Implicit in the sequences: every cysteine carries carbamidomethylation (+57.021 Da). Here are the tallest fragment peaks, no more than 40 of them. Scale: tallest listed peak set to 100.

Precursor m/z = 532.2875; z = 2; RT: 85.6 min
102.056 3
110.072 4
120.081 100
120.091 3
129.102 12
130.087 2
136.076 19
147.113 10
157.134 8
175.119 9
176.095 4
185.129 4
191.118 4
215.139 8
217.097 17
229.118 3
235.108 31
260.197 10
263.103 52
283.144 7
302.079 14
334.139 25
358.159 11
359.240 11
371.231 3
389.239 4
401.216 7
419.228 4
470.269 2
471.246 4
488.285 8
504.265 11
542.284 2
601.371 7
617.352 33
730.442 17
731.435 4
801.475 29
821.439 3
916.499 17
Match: FN(+0.98)AILDELK
Confidence: 99%
Modified residues: deamidation on N2
Chemical formula: C49H78N10O16
Theoretical neutral mass: 1062.5597 Da
Precursor error: +0.7 ppm
Matched intensity: 74%
Backbone bonds with an ion: 8 of 8
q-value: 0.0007
Precursor neutral mass: 1062.560 Da
Order not fixed by the main ion series: none
Annotation:
ion	m/z
immonium F	120.081
b2	263.103
y5	617.352
a2	235.108
y7	801.475
b3	334.139
y8	916.499
y6	730.442
y1-H2O	129.102
y4	504.265
LDE internal	358.159
y1	147.113
y2	260.197
AI-CO internal	157.134
AI internal	185.129
ILDE internal	471.246
y3	389.239
y3-H2O	371.231
immonium E	102.056
LD internal	229.118
y1-NH3	130.087

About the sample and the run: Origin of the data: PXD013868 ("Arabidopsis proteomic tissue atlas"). The origin of the sample is Arabidopsis thaliana. Conditions of this sample: strain: Columbia-0; genotype: wild type. Enzyme used for proteolysis: trypsin. Run on Q Exactive HF, fragmented with HCD.